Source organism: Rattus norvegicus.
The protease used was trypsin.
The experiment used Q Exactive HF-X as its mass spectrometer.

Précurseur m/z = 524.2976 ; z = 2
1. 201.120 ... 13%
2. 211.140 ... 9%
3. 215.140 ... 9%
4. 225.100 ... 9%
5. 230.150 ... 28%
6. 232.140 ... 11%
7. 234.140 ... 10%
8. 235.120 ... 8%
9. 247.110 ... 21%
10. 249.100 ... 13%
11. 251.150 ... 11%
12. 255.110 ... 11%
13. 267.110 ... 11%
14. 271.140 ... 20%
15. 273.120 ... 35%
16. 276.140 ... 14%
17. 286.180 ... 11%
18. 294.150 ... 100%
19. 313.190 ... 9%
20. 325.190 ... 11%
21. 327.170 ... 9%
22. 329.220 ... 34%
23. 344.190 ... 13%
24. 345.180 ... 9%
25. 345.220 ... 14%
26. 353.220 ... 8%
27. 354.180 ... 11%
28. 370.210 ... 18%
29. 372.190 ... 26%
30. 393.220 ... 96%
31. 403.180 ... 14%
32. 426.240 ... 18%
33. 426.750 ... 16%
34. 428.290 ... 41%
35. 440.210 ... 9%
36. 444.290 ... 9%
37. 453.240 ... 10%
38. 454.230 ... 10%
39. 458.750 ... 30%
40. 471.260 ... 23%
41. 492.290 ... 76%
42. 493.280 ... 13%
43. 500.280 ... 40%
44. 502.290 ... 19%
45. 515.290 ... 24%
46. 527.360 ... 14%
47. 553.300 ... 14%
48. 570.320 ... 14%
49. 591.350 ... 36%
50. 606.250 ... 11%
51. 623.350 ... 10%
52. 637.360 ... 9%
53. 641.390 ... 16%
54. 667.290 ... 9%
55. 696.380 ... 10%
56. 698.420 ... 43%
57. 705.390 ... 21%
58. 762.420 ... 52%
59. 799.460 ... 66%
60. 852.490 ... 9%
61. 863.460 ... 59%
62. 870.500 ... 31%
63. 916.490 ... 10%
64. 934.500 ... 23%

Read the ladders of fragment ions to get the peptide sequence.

Given a precursor m/z of 524.2976 and a charge of 2+, the neutral mass equals 1046.581 Da.

In the y series, reading runs from the C-terminus and begins at water plus a proton (19.018):
y2 294.150: +275.132 = a mass that would fit F + Q, or K + M(+15.99)
y3 393.220: +99.070 = V
y4 492.290: +99.070 = V
y5 591.350: +99.060 = V
y6 705.390: +114.040 = N
y7 762.420: +57.030 = G
y8 863.460: +101.040 = T
y9 934.500: +71.040 = A
Delta (MH+ - last y): 113.09 = L/I

That gives LATGNVVV(275.132 Da); these steps do not settle the rest. I and L are not distinguished.

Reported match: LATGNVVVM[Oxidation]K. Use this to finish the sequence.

Gap 275.132 -> M[Oxidation]K (275.130)
Total: 1046.579 Da calculated, 1046.581 Da from the precursor.

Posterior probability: 99%
Labelled peaks: 230.150: y_2-CH4SO, 247.110: internal-VM[Oxidation], 255.110: internal-TGN-H2O, 271.140: internal-GNV, 273.120: internal-TGN, 276.140: y_2-H2O, 286.180: b_3, 294.150: y_2, 313.190: internal-NVV, 325.190: b_4-H2O, 329.220: y_3-CH4SO, 370.210: internal-GNVV, 372.190: internal-TGNV, 393.220: y_3, 428.290: y_4-CH4SO, 440.210: b_5-NH3, 458.750: y_9-H2O++, 492.290: y_4, 515.290: prec-H2O++, 527.360: y_5-CH4SO, 591.350: y_5, 637.360: b_7-H2O, 698.420: y_7-CH4SO, 705.390: y_6, 762.420: y_7, 863.460: y_8, 916.490: y_9-H2O, 934.500: y_9